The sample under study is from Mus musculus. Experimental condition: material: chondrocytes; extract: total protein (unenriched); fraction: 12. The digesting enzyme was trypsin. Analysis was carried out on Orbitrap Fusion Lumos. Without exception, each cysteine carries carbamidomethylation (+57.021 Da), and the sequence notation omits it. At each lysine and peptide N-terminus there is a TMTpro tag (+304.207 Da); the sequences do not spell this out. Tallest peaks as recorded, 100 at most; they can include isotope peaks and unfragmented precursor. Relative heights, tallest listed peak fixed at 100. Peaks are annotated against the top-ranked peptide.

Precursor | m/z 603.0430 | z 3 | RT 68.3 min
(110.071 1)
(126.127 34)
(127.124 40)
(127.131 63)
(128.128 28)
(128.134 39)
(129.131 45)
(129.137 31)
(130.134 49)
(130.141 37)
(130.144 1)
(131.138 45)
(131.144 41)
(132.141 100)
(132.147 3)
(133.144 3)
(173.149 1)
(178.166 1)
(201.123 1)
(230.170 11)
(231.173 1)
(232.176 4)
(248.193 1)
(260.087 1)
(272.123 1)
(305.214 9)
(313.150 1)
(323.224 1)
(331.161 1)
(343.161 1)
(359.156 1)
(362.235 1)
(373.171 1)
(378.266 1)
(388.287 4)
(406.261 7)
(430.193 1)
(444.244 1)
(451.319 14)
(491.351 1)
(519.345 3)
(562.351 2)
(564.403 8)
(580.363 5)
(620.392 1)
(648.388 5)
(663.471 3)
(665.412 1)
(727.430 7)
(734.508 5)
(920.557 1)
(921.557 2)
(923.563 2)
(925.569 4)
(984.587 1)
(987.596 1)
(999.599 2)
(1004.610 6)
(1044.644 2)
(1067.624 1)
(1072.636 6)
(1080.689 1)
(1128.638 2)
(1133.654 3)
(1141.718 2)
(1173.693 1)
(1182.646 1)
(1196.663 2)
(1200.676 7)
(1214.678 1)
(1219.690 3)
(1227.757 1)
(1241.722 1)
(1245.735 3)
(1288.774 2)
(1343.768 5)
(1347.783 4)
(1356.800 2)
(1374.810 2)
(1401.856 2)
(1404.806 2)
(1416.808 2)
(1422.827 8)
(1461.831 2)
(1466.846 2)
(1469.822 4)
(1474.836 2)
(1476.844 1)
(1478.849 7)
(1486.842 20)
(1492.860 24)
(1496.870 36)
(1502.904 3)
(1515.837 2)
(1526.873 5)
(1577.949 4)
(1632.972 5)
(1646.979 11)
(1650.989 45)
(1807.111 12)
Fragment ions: 451.319 y1+, 580.363 y2+, 727.430 y3+, 1288.774 y5+, 1401.856 y6+, 406.261 b1+, 519.345 b2+, 648.388 b3+, 1080.689 b4+, 1227.757 b5+, 1356.800 b6+, 562.351 y2-H2O+, 1141.718 y4-H2O+, 378.266 a1+, 491.351 a2+, 620.392 a3+, 1807.111 precursor+, 305.214 whole tag, 126.127 tag reporter, 127.124 tag reporter, 127.131 tag reporter, 128.128 tag reporter, 128.134 tag reporter, 129.131 tag reporter, 129.137 tag reporter, 130.134 tag reporter, 130.141 tag reporter, 130.144 tag reporter, 131.138 tag reporter, 131.144 tag reporter, 132.141 tag reporter, 132.147 tag reporter, 133.144 tag reporter
Candidate: TIEKFEK, 90%
Modified residues: only the fixed ones
Calculated mass: 1806.1073 Da
Precursor error: -0.1 ppm
Backbone bonds with an ion: 6 of 6
Measured neutral mass: 1806.107 Da